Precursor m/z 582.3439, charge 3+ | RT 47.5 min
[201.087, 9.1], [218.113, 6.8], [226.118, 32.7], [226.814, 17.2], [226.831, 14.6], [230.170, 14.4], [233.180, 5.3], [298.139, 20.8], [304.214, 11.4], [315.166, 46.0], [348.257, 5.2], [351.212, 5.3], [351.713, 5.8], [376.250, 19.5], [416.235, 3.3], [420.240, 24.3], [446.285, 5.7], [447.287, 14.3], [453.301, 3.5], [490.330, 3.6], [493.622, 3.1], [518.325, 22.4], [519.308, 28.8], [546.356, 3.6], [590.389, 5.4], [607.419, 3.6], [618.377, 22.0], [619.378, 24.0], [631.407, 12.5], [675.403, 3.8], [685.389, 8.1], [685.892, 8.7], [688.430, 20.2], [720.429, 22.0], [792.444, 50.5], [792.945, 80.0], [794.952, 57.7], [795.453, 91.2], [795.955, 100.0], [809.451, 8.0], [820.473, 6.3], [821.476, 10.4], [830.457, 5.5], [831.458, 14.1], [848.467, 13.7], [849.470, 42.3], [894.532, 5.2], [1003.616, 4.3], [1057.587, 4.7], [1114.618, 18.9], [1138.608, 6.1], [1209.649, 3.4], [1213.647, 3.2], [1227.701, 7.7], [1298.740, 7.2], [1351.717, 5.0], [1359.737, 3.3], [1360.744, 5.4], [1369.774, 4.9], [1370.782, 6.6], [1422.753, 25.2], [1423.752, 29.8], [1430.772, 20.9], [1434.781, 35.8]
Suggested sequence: [+304.2071]-AAALGYGTEK[+304.2071]R
Match probability: 0.99
Modified residues: a TMTpro tag on the N-terminus and a TMTpro tag on K10
Elemental formula: C65[13C]14H131N17[15N]4O22
Share of listed intensity explained: 17%
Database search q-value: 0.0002
Protein's organism: Bdellovibrio bacteriovorus
Identified fragments:
b3	518.33
b5	688.43
b1	376.25
y7	1114.62
b2	447.29
b4	631.41
y2^2+	304.21
y10^2+ M+1	685.89
y10^2+	685.39
y8	1227.70
y9	1298.74
y10 M+1	1370.78
b9	1138.61
y2-NH3	590.39
a1	348.26
y5	894.53
y10	1369.77
y6	1057.59
y2	607.42
a3	490.33

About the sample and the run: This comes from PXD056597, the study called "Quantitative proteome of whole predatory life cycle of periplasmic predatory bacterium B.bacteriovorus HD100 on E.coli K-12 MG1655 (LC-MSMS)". Sample from Bdellovibrio bacteriovorus HD100. Proteolysis: trypsin. Mass spectrometer used: Orbitrap Fusion Lumos.